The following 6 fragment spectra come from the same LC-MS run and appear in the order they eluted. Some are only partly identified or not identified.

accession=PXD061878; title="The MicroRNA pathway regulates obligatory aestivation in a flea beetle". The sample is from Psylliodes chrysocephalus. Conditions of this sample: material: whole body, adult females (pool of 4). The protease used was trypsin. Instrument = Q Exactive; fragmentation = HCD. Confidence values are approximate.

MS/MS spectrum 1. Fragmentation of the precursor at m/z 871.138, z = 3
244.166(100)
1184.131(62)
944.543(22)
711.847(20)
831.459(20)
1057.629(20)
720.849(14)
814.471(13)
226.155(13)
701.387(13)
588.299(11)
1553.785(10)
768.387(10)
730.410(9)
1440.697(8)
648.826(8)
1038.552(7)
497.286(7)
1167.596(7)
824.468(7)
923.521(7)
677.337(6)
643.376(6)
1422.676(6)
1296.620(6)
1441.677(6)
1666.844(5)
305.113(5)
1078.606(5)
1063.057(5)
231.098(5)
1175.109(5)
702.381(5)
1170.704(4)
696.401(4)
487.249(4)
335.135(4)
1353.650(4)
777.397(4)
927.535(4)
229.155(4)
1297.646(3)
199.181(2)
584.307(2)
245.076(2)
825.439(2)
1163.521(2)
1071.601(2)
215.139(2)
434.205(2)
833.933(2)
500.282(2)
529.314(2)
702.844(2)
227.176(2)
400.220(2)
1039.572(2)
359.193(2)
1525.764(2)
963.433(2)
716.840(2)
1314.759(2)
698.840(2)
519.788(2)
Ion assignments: {"244.166": "y2", "1184.131": "b22++", "944.543": "y9", "711.847": "b13-H2O++", "831.459": "y8", "1057.629": "y10", "720.849": "b13++", "226.155": "y2-H2O", "1553.785": "b14", "768.387": "b14-H2O++", "730.410": "y7", "1440.697": "b13", "648.826": "b11++", "1038.552": "b9", "1167.596": "b10", "824.468": "b7", "923.521": "b8", "677.337": "b12++", "643.376": "y6", "1422.676": "b13-H2O", "1296.620": "b11", "1666.844": "b15", "231.098": "internal ET", "1175.109": "b22-H2O++", "1170.704": "y11", "696.401": "b6", "1353.650": "b12", "777.397": "b14++", "199.181": "internal II-CO", "584.307": "b10++", "245.076": "internal DE", "825.439": "b15-NH3++", "215.139": "a2", "833.933": "b15++", "500.282": "b4", "529.314": "y10++", "227.176": "internal II", "400.220": "internal GVKD", "359.193": "y3", "1314.759": "y13", "519.788": "b9++"}
Leading candidate: LETRPVQVDEEGSIIITSGVKDPK isolated at M+1 [0.99]
Chemical formula: C113H192N30O40; Matched intensity: 80%; Bonds covered: 16 of 23; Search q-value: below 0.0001; Source protein: Moesin/ezrin/radixin homolog 1 (PSYICH_LOCUS12471, A0A9P0D1A4)

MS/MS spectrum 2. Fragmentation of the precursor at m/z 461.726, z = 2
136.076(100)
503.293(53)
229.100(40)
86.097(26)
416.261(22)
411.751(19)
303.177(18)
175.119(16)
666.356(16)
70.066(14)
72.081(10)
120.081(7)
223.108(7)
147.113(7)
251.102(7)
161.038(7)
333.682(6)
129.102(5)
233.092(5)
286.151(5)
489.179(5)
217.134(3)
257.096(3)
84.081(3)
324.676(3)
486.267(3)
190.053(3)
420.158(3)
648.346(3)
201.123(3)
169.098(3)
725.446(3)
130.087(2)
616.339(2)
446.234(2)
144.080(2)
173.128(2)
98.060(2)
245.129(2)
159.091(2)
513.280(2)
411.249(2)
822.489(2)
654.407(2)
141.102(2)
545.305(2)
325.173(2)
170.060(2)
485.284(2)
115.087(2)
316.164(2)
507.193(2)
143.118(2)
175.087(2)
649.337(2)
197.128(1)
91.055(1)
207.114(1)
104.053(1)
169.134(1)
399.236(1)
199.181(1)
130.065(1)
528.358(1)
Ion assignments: {"136.076": "imm. Y", "503.293": "y4", "229.100": "a2", "86.097": "imm. L/I", "416.261": "y3", "303.177": "y2", "175.119": "y1", "666.356": "y5", "223.108": "internal YS-CO", "251.102": "internal YS", "333.682": "y5++", "233.092": "internal YS-H2O", "286.151": "y2-NH3", "489.179": "b4-H2O", "257.096": "b2", "324.676": "y5-H2O++", "486.267": "y4-NH3", "420.158": "b3", "648.346": "y5-H2O", "201.123": "internal SL", "173.128": "internal SL-CO", "485.284": "y4-H2O", "507.193": "b4", "649.337": "y5-NH3", "399.236": "y3-NH3"}
Leading candidate: C[+39.9949]IYSLQR [0.75]

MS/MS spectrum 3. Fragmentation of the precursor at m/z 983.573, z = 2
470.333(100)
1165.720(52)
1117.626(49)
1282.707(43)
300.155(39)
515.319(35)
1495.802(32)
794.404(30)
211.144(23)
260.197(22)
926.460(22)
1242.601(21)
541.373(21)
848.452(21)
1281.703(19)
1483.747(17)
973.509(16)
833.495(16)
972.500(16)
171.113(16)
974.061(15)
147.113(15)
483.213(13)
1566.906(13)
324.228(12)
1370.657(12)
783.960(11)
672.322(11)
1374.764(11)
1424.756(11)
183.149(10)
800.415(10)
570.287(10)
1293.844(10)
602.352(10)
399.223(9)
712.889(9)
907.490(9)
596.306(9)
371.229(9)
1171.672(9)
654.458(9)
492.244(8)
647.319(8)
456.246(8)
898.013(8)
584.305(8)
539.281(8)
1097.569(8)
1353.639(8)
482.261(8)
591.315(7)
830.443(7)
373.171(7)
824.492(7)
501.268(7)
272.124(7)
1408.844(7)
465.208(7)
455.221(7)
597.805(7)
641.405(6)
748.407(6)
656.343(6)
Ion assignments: {"470.333": "y4", "1165.720": "y11", "300.155": "b3", "1495.802": "b15", "211.144": "internal PL", "260.197": "y2", "541.373": "y5", "833.495": "y16++", "171.113": "b2", "974.061": "parent-H2O++", "147.113": "y1", "1566.906": "y15", "324.228": "internal PLI", "783.960": "y15++", "672.322": "b7", "1424.756": "b14", "183.149": "internal PL-CO", "800.415": "b8", "399.223": "b4", "712.889": "b14++", "371.229": "a4", "654.458": "y6", "456.246": "b5", "898.013": "y17++", "539.281": "b6-H2O", "373.171": "internal VGTD", "824.492": "y16-H2O++", "1408.844": "y13", "597.805": "b12-H2O++", "748.407": "b15++", "656.343": "b13++"}
Leading candidate: VAEVGTDKPVESVLAPLIK isolated at M+1 [0.99]
Chemical formula: C89H153N21O28; Matched intensity: 52%; Bonds covered: 12 of 18; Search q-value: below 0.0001; Source protein: Fatty acid synthase (PSYICH_LOCUS15116, A0A9P0DBQ1)

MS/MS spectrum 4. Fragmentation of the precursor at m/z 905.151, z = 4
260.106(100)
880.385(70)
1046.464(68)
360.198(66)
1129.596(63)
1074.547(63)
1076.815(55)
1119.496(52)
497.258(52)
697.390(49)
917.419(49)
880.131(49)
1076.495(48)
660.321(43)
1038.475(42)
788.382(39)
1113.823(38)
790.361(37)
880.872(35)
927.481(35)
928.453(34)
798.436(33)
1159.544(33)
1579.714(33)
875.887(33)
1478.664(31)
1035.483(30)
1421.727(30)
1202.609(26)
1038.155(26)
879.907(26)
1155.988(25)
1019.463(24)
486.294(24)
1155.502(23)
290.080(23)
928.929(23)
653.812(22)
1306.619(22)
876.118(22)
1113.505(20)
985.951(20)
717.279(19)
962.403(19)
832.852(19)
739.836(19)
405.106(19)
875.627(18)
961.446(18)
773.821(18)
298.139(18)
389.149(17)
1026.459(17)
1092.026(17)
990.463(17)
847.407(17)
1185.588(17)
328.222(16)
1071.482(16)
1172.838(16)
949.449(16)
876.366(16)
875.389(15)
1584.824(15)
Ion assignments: {"260.106": "b2", "1046.464": "y8", "360.198": "y3", "1119.496": "y28+++", "497.258": "y4", "917.419": "y7", "1076.495": "y27+++", "660.321": "y5", "788.382": "y6", "790.361": "y13++", "880.872": "b15++", "1159.544": "y9", "1579.714": "y13", "1478.664": "y12", "1035.483": "y17++", "1038.155": "y26+++", "1155.502": "b20++", "290.080": "internal C[+57.0215]E", "653.812": "y10++", "1306.619": "y10", "985.951": "y16++", "717.279": "b12++", "962.403": "b16++", "739.836": "y12++", "405.106": "internal C[+57.0215]ED", "773.821": "b13++", "389.149": "b3", "1092.026": "y18++", "1172.838": "y29+++"}
Leading candidate: VC[+57.0215]EDGSSFNHYHLVDYLTGDFLEEQYHGQR isolated at M+2 [0.99]
Chemical formula: C159H223N43O53S; Matched intensity: 50%; Bonds covered: 19 of 29; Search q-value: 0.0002; Source protein: Ferritin (PSYICH_LOCUS2636, A0A9P0CF50)

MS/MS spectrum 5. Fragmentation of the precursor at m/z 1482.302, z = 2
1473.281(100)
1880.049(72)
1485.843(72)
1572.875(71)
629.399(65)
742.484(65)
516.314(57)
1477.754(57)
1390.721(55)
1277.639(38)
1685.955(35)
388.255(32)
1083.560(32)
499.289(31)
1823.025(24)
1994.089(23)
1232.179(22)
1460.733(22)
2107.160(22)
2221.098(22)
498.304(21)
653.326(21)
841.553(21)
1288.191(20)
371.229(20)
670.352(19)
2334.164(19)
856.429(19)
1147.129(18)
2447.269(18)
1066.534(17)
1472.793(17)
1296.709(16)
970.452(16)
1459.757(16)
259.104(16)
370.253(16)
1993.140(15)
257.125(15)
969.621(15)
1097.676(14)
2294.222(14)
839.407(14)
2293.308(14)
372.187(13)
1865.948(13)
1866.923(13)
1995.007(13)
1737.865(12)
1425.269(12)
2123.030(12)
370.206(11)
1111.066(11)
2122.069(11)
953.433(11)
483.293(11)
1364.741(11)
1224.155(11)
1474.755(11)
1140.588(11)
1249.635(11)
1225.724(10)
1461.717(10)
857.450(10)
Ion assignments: {"1473.281": "parent-NH3++", "1880.049": "y16", "1485.843": "y12", "1572.875": "y13", "629.399": "y5", "742.484": "y6", "516.314": "y4", "1477.754": "b14", "1390.721": "b13", "1277.639": "b12", "1685.955": "y14", "388.255": "y3", "1083.560": "b10", "499.289": "y4-NH3", "1823.025": "y15", "1232.179": "y21++", "1460.733": "b14-NH3", "2107.160": "y18", "2221.098": "b20", "498.304": "y4-H2O", "653.326": "b7-NH3", "841.553": "y7", "1288.191": "b23++", "371.229": "y3-NH3", "670.352": "b7", "2334.164": "b21", "856.429": "b8", "1147.129": "y19++", "2447.269": "b22", "1066.534": "b10-NH3", "1472.793": "parent-H2O++", "1459.757": "b14-H2O", "259.104": "b3", "1993.140": "y17", "257.125": "internal QQ", "969.621": "y8", "1097.676": "y9", "839.407": "b8-NH3", "372.187": "b4", "1865.948": "b17", "1737.865": "b16", "370.206": "internal LQQ", "1111.066": "b20++", "2122.069": "b19", "953.433": "b9-NH3", "483.293": "internal LLQQ", "1224.155": "b22++", "1140.588": "b11", "1225.724": "y10"}
Leading candidate: NSGIQGLWNIGHLSPYQQQVLLQQIK isolated at M+1 [0.99]
Chemical formula: C134H212N38O38; Matched intensity: 87%; Bonds covered: 19 of 25; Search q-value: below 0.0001; Source protein: Uncharacterized protein (PSYICH_LOCUS1579, A0A9P0CEA1)

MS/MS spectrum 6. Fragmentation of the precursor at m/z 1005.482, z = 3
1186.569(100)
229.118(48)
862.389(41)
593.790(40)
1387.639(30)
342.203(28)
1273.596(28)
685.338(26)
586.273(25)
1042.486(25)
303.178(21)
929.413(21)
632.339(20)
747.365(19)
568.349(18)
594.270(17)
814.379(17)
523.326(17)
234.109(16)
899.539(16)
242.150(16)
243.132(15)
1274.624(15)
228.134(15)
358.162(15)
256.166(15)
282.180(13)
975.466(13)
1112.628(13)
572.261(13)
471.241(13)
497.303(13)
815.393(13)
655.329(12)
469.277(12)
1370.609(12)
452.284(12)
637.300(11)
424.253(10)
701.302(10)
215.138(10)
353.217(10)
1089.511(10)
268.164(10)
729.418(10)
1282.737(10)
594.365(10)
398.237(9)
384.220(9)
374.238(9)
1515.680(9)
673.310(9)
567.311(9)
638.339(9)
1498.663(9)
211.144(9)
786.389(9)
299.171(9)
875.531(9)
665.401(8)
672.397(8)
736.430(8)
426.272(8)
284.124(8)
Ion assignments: {"1186.569": "y10", "229.118": "b2", "862.389": "y7", "593.790": "y10++", "1387.639": "y12", "342.203": "b3", "1273.596": "y11", "685.338": "b6", "586.273": "b5", "1042.486": "b9", "303.178": "y2", "929.413": "b8", "632.339": "y5", "747.365": "y6", "814.379": "b7", "242.150": "internal LQ", "243.132": "internal LE", "228.134": "internal NI", "358.162": "internal LED", "975.466": "y8", "471.241": "b4", "1370.609": "y12-NH3", "637.300": "y11++", "215.138": "internal IT", "1089.511": "y9", "1515.680": "y13", "1498.663": "y13-NH3", "786.389": "a7"}
Leading candidate: DLLEDVEDIITELQNSPNIDDSEIQR isolated at M+1 [0.55] or DLLEDVEDIITELQ[+0.9840]NSPNIDDSEIQR [0.30] or DLLEDVEDIITELQN[+0.9840]SPNIDDSEIQR [0.05]
Either deamidation, or the instrument picked a heavier isotope.
Source protein: Laminin subunit gamma-1 (PSYICH_LOCUS1094, A0A9P0G280)